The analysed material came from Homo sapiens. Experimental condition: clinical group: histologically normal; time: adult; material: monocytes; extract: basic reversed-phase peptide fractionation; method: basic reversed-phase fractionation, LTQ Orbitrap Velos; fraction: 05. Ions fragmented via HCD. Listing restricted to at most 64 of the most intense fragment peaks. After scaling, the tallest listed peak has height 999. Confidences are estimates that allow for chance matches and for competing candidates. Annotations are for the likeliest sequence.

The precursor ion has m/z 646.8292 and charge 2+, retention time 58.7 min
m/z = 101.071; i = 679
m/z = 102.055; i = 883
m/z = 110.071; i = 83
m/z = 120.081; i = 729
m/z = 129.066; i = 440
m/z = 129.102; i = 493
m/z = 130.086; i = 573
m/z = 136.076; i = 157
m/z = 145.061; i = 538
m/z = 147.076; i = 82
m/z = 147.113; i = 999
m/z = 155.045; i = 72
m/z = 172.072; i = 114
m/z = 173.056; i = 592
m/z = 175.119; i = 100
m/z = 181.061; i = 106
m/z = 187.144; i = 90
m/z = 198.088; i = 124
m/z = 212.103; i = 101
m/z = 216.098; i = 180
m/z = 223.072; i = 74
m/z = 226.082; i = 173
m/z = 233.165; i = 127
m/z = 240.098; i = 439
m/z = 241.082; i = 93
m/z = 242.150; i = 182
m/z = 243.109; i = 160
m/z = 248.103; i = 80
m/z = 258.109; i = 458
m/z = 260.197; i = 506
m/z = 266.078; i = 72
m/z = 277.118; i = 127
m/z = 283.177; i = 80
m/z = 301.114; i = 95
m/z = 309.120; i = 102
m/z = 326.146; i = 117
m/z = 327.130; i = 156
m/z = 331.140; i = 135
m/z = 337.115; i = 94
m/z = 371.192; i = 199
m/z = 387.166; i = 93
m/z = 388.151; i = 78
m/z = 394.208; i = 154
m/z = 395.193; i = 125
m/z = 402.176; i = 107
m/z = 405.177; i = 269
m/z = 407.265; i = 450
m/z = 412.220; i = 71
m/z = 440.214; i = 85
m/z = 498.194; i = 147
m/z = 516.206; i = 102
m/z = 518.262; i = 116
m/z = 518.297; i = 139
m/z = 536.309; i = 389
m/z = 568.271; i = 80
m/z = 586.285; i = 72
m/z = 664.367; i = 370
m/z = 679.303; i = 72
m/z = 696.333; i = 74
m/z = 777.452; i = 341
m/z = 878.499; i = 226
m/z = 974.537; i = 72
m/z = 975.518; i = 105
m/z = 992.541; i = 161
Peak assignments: 147.113 = y1 | 260.197 = y2 | 407.265 = y3 | 536.309 = y4 | 664.367 = y5 | 777.452 = y6 | 878.499 = y7 | 992.541 = y8 | 173.056 = b1 | 301.114 = b2 | 516.206 = b4 | 129.102 = y1-H2O | 130.086 = y1-NH3 | 518.297 = y4-H2O | 974.537 = y8-H2O | 975.518 = y8-NH3 | 498.194 = b4-H2O | 145.061 = a1 | 387.166 = a3 | 198.088 = int NT-H2O | 216.098 = int NT | 240.098 = int QE-H2O | 242.150 = int LQ | 243.109 = int QN | 258.109 = int QE | 277.118 = int EF | 371.192 = int LQE | 405.177 = int QEF | 518.262 = int LQEF | 101.071 = immonium Q | 102.055 = immonium E | 120.081 = immonium F
ID: (carb)-EQNTLQEFLK
Assignment confidence: 99%
Not ruled out: none
Calculated mass: 1291.6408 Da
Mass error: +2.3 ppm
Protein: SH3 domain-binding glutamic acid-rich-like protein 3 (SH3BGRL3, Q9H299)
Residues: 82-91
Protein's organism: Homo sapiens
Measured neutral mass: 1291.644 Da
Stretches of unproven order: none